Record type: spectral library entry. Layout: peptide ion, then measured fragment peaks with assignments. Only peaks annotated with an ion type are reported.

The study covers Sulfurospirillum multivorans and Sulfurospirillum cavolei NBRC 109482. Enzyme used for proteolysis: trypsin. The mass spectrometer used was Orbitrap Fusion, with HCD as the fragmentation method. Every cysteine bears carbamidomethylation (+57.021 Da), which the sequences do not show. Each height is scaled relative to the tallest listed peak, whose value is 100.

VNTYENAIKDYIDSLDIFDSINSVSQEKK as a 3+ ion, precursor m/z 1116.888
m/z 120.08, Int. 41 (immonium F)
m/z 129.10, Int. 58 (y1-H2O)
m/z 130.09, Int. 17 (y1-NH3)
m/z 136.08, Int. 54 (immonium Y)
m/z 147.11, Int. 37 (y1)
m/z 173.13, Int. 20 (int SL-CO)
m/z 201.12, Int. 35 (int SL)
m/z 214.12, Int. 52 (b2)
m/z 216.10, Int. 13 (int NT)
m/z 229.12, Int. 18 (int ID)
m/z 237.12, Int. 12 (int TY-CO)
m/z 244.09, Int. 14 (int EN)
m/z 265.12, Int. 15 (int TY)
m/z 275.21, Int. 21 (y2)
m/z 297.16, Int. 20 (b3-H2O)
m/z 298.14, Int. 24 (b3-NH3)
m/z 315.17, Int. 29 (b3)
m/z 316.15, Int. 38 (int IDS)
m/z 350.13, Int. 13 (int FDS)
m/z 394.16, Int. 19 (int TYE)
m/z 404.25, Int. 14 (y3)
m/z 431.18, Int. 35 (int DSLD)
m/z 460.22, Int. 14 (b4-H2O)
m/z 473.24, Int. 12 (int SQEK)
m/z 508.20, Int. 14 (int NTYE)
m/z 532.31, Int. 21 (y4)
m/z 560.30, Int. 16 (y10²⁺)
m/z 619.34, Int. 70 (y5)
m/z 691.35, Int. 52 (y12²⁺)
m/z 718.41, Int. 26 (y6)
m/z 747.89, Int. 24 (y13²⁺)
m/z 770.37, Int. 31 (b13²⁺)
m/z 775.33, Int. 18 (b7-NH3)
m/z 792.35, Int. 31 (b7)
m/z 805.44, Int. 39 (y7)
m/z 861.42, Int. 14 (b15-H2O²⁺)
m/z 888.41, Int. 21 (b8-NH3)
m/z 918.94, Int. 18 (b16-H2O²⁺)
m/z 919.49, Int. 82 (y8)
m/z 927.94, Int. 47 (b16²⁺)
m/z 1032.57, Int. 30 (y9)
m/z 1110.89, Int. 24 (precursor-H2O³⁺)
m/z 1119.60, Int. 54 (y10)
m/z 1148.56, Int. 23 (b10)
m/z 1158.57, Int. 14 (y20²⁺)
m/z 1159.06, Int. 23 (y20²⁺ 13C)
m/z 1217.61, Int. 14 (y11-NH3)
m/z 1222.61, Int. 15 (y21²⁺)
m/z 1223.11, Int. 28 (y21²⁺ 13C)
m/z 1234.63, Int. 79 (y11)
m/z 1279.16, Int. 13 (y22²⁺)
m/z 1311.62, Int. 23 (b11)
m/z 1314.67, Int. 12 (y23²⁺)
m/z 1363.69, Int. 18 (y12-H2O)
m/z 1371.69, Int. 13 (y24²⁺)
m/z 1381.70, Int. 100 (y12)
m/z 1424.70, Int. 25 (b12)
m/z 1494.78, Int. 17 (y13)
m/z 1539.73, Int. 13 (b13)
m/z 1540.73, Int. 14 (b13 13C)
m/z 1609.80, Int. 13 (y14)
m/z 1610.81, Int. 18 (y14 13C)
Probability: 0.99

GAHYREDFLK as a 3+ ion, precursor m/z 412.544
m/z 110.07, Int. 4 (immonium H)
m/z 129.07, Int. 28 (b2)
m/z 129.10, Int. 100 (y1-H2O)
m/z 130.09, Int. 63 (y1-NH3)
m/z 136.08, Int. 50 (immonium Y)
m/z 147.11, Int. 72 (y1)
m/z 242.19, Int. 8 (y2-H2O)
m/z 248.11, Int. 12 (b3-H2O)
m/z 260.20, Int. 43 (y2)
m/z 266.12, Int. 12 (b3)
m/z 369.86, Int. 21 (y8³⁺)
m/z 393.54, Int. 4 (y9³⁺)
m/z 401.18, Int. 3 (int RED)
m/z 406.18, Int. 3 (b7-H2O²⁺)
m/z 407.27, Int. 5 (y3)
m/z 415.18, Int. 61 (b7²⁺)
m/z 485.75, Int. 15 (y7²⁺)
m/z 488.72, Int. 9 (b8²⁺)
m/z 554.28, Int. 11 (y8²⁺)
m/z 564.24, Int. 31 (int YRED)
m/z 829.36, Int. 35 (b7)
m/z 948.43, Int. 5 (a8)
m/z 976.43, Int. 12 (b8)
Probability: 0.99

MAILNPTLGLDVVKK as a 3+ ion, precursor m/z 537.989
m/z 129.10, Int. 37 (y1-H2O)
m/z 130.09, Int. 9 (y1-NH3)
m/z 143.12, Int. 8 (int LG-CO)
m/z 147.11, Int. 19 (y1)
m/z 157.13, Int. 20 (int AI-CO)
m/z 171.11, Int. 25 (int LG)
m/z 175.09, Int. 92 (a2)
m/z 181.10, Int. 7 (int PT-H2O)
m/z 185.13, Int. 25 (int AI)
m/z 187.14, Int. 4 (int TL-CO)
m/z 199.11, Int. 11 (int PT)
m/z 199.18, Int. 28 (int IL-CO)
m/z 200.14, Int. 6 (int LN-CO)
m/z 203.09, Int. 87 (b2)
m/z 212.10, Int. 7 (int NP)
m/z 215.14, Int. 4 (int TL)
m/z 227.18, Int. 26 (int IL)
m/z 228.13, Int. 27 (int LN)
m/z 228.17, Int. 7 (int VK)
m/z 257.20, Int. 4 (y2-H2O)
m/z 275.21, Int. 23 (y2)
m/z 286.14, Int. 7 (int GLD)
m/z 295.14, Int. 9 (int NPT-H2O)
m/z 298.21, Int. 13 (int AIL)
m/z 313.15, Int. 4 (int NPT)
m/z 316.17, Int. 32 (b3)
m/z 341.22, Int. 20 (int ILN)
m/z 369.21, Int. 5 (int PTLG)
m/z 374.28, Int. 13 (y3)
m/z 379.74, Int. 5 (y7²⁺)
m/z 385.21, Int. 13 (int GLDV)
m/z 399.22, Int. 4 (int LGLD)
m/z 412.26, Int. 10 (int AILN)
m/z 426.24, Int. 4 (int LNPT)
m/z 429.25, Int. 7 (b4)
m/z 436.28, Int. 5 (y8²⁺)
m/z 473.35, Int. 16 (y4)
m/z 477.80, Int. 4 (y9-H2O²⁺)
m/z 486.81, Int. 4 (y9²⁺)
m/z 526.27, Int. 6 (b5-NH3)
m/z 526.33, Int. 7 (y10-H2O²⁺)
m/z 535.34, Int. 87 (y10²⁺)
m/z 543.30, Int. 22 (b5)
m/z 583.35, Int. 9 (y11-H2O²⁺)
m/z 583.84, Int. 11 (y11-NH3²⁺)
m/z 588.37, Int. 20 (y5)
m/z 592.36, Int. 39 (y11²⁺)
m/z 597.33, Int. 6 (int PTLGLD)
m/z 640.39, Int. 4 (y12-NH3²⁺)
m/z 648.90, Int. 20 (y12²⁺)
m/z 701.46, Int. 12 (y6)
m/z 705.44, Int. 12 (y13²⁺)
m/z 723.39, Int. 6 (b7-H2O)
m/z 740.96, Int. 14 (y14²⁺)
m/z 758.48, Int. 100 (y7)
m/z 871.56, Int. 67 (y8)
m/z 972.61, Int. 19 (y9)
m/z 1051.65, Int. 9 (y10-H2O)
m/z 1069.66, Int. 87 (y10)
m/z 1183.71, Int. 20 (y11)
m/z 1296.79, Int. 4 (y12)
Probability: 0.99

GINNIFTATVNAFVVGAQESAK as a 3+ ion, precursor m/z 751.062
m/z 102.05, Int. 6 (immonium E)
m/z 120.08, Int. 100 (immonium F)
m/z 129.10, Int. 66 (y1-H2O)
m/z 130.09, Int. 14 (y1-NH3)
m/z 143.12, Int. 14 (a2)
m/z 147.11, Int. 26 (y1)
m/z 157.10, Int. 8 (int VG)
m/z 158.09, Int. 5 (int NA-CO)
m/z 171.11, Int. 12 (b2)
m/z 173.09, Int. 6 (int TA)
m/z 186.09, Int. 7 (int NA)
m/z 200.14, Int. 6 (y2-H2O)
m/z 201.12, Int. 20 (y2-NH3)
m/z 218.15, Int. 7 (y2)
m/z 228.13, Int. 10 (int IN)
m/z 229.09, Int. 9 (int NN)
m/z 258.11, Int. 5 (int QE)
m/z 285.16, Int. 7 (b3)
m/z 305.18, Int. 10 (y3)
m/z 342.18, Int. 7 (int INN)
m/z 382.17, Int. 7 (b4-NH3)
m/z 399.20, Int. 7 (b4)
m/z 434.22, Int. 6 (y4)
m/z 484.29, Int. 9 (a5)
m/z 495.26, Int. 15 (b5-NH3)
m/z 512.28, Int. 18 (b5)
m/z 562.28, Int. 9 (y5)
m/z 633.32, Int. 13 (y6)
m/z 642.33, Int. 5 (b6-NH3)
m/z 659.35, Int. 7 (b6)
m/z 690.34, Int. 84 (y7)
m/z 789.41, Int. 87 (y8)
m/z 888.48, Int. 35 (y9)
m/z 1035.55, Int. 22 (y10)
m/z 1106.58, Int. 6 (y11)
m/z 1216.63, Int. 9 (b12)
m/z 1220.62, Int. 14 (y12)
Probability: 0.99

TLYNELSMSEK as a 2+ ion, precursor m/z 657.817
m/z 129.10, Int. 8 (y1-H2O)
m/z 130.09, Int. 3 (y1-NH3)
m/z 136.08, Int. 30 (immonium Y)
m/z 147.11, Int. 6 (y1)
m/z 187.14, Int. 100 (a2)
m/z 197.13, Int. 2 (b2-H2O)
m/z 201.12, Int. 1 (int LS)
m/z 215.14, Int. 30 (b2)
m/z 244.09, Int. 3 (int NE)
m/z 250.12, Int. 2 (int YN-CO)
m/z 258.14, Int. 3 (y2-H2O)
m/z 276.16, Int. 3 (y2)
m/z 278.11, Int. 7 (int YN)
m/z 357.18, Int. 2 (int NEL)
m/z 360.19, Int. 1 (b3-H2O)
m/z 363.19, Int. 11 (y3)
m/z 378.20, Int. 2 (b3)
m/z 407.16, Int. 6 (int YNE)
m/z 444.21, Int. 1 (int NELS)
m/z 475.22, Int. 4 (b4-NH3)
m/z 494.23, Int. 9 (y4)
m/z 520.24, Int. 2 (int LYNE)
m/z 550.75, Int. 1 (y9²⁺)
m/z 563.25, Int. 1 (y5-H2O)
m/z 581.26, Int. 23 (y5)
m/z 621.29, Int. 2 (b5)
m/z 676.33, Int. 1 (y6-H2O)
m/z 694.35, Int. 18 (y6)
m/z 805.38, Int. 3 (y7-H2O)
m/z 823.39, Int. 16 (y7)
m/z 919.42, Int. 1 (y8-H2O)
m/z 920.40, Int. 3 (y8-NH3)
m/z 937.43, Int. 32 (y8)
m/z 1082.48, Int. 3 (y9-H2O)
m/z 1083.47, Int. 4 (y9-NH3)
m/z 1100.49, Int. 56 (y9)
m/z 1213.58, Int. 1 (y10)
Probability: 0.99

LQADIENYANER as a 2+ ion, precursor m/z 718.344
m/z 136.08, Int. 3 (immonium Y)
m/z 172.11, Int. 1 (int QA-CO)
m/z 175.12, Int. 10 (y1)
m/z 200.10, Int. 3 (int QA)
m/z 201.12, Int. 4 (int DI-CO)
m/z 214.15, Int. 4 (a2)
m/z 215.14, Int. 1 (int IE-CO)
m/z 225.12, Int. 18 (b2-NH3)
m/z 229.12, Int. 1 (int DI)
m/z 242.15, Int. 54 (b2)
m/z 243.13, Int. 2 (int IE)
m/z 296.16, Int. 1 (b3-NH3)
m/z 300.16, Int. 3 (int ADI)
m/z 304.16, Int. 3 (y2)
m/z 313.19, Int. 10 (b3)
m/z 315.13, Int. 5 (int QAD)
m/z 400.22, Int. 1 (a4)
m/z 401.18, Int. 2 (y3-NH3)
m/z 410.20, Int. 2 (b4-H2O)
m/z 411.19, Int. 5 (b4-NH3)
m/z 418.20, Int. 7 (y3)
m/z 428.21, Int. 12 (b4)
m/z 429.20, Int. 1 (int ADIE)
m/z 489.24, Int. 13 (y4)
m/z 513.30, Int. 3 (a5)
m/z 541.30, Int. 2 (b5)
m/z 635.28, Int. 1 (y5-NH3)
m/z 652.31, Int. 12 (y5)
m/z 652.80, Int. 10 (y11-H2O²⁺)
m/z 749.32, Int. 2 (y6-NH3)
m/z 766.35, Int. 27 (y6)
m/z 877.38, Int. 4 (y7-H2O)
m/z 878.36, Int. 3 (y7-NH3)
m/z 895.39, Int. 48 (y7)
m/z 991.45, Int. 1 (y8-NH3)
m/z 1008.48, Int. 30 (y8)
m/z 1105.49, Int. 1 (y9-H2O)
m/z 1106.48, Int. 2 (y9-NH3)
m/z 1123.50, Int. 36 (y9)
m/z 1176.53, Int. 2 (y10-H2O)
m/z 1177.52, Int. 4 (y10-NH3)
m/z 1194.54, Int. 100 (y10)
m/z 1305.57, Int. 8 (y11-NH3)
m/z 1322.60, Int. 2 (y11)
Probability: 0.99